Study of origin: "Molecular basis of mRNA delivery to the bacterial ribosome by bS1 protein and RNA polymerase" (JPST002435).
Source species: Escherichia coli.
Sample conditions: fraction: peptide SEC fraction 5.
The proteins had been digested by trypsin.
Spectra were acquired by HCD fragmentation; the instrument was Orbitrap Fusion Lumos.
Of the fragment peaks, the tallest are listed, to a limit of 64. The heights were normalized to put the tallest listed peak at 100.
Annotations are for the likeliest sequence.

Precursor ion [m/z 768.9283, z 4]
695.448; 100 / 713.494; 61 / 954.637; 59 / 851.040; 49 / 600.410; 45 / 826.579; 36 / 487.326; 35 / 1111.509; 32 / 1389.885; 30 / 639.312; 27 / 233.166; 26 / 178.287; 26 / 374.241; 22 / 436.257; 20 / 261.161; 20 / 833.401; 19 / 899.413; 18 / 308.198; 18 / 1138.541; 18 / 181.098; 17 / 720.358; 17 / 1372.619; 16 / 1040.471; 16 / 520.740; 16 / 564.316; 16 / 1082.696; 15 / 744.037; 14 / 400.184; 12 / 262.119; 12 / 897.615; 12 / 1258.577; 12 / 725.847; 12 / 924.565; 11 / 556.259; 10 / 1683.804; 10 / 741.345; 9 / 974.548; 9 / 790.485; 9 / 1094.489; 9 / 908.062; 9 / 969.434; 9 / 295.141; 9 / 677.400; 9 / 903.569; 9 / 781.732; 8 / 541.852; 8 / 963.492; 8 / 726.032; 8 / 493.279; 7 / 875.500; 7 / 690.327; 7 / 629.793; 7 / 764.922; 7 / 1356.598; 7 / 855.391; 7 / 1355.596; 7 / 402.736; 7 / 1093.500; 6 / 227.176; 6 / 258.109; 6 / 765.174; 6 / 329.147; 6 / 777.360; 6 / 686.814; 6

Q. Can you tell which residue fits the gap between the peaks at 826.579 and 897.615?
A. Gap: 71.036 | Match: alanine (A) | Residue mass: 71.037

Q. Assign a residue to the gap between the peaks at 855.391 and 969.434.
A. Measured gap 114.043 versus residue mass 114.043: a match to asparagine (N).

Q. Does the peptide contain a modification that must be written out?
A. Modifications to report: none.

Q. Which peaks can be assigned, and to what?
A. {"y3": 374.241, "y4": 487.326, "y5": 600.410, "y6": 713.494, "y7": 826.579, "y8": 897.615, "y9": 954.637, "y10": 1082.696, "y10²⁺": 541.852, "y13": 1389.885, "y13²⁺": 695.448, "y16²⁺": 851.040, "y17²⁺": 908.062, "b2": 261.161, "b8": 855.391, "b9": 969.434, "b10": 1040.471, "b11": 1111.509, "b12": 1258.577, "b13": 1372.619, "b16": 1683.804, "b11-H2O": 1093.500, "b11-NH3": 1094.489, "b13-NH3": 1355.596, "a2": 233.166, "int(LI)": 227.176, "int(FN)": 262.119, "int(LPP)": 308.198, "int(PPLQ)": 436.257, "int(PPLQG)": 493.279, "int(PPLQGA)": 564.316, "b13-NH3+i": 1356.598}

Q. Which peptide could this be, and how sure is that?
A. IFSGSYAENAAFNPTLPPLQGALILLNLK (99%)

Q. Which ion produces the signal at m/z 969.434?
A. Peak m/z 969.434 -> b9: the first 9 residues (IFSGSYAEN), charge 1+.

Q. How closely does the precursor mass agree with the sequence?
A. +4.7 ppm, based on a calculated m/z of 768.9247.

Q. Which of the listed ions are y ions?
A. y3, y4, y5, y6, y7, y8, y9, y10, y13, y16 and y17.

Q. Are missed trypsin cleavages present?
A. None.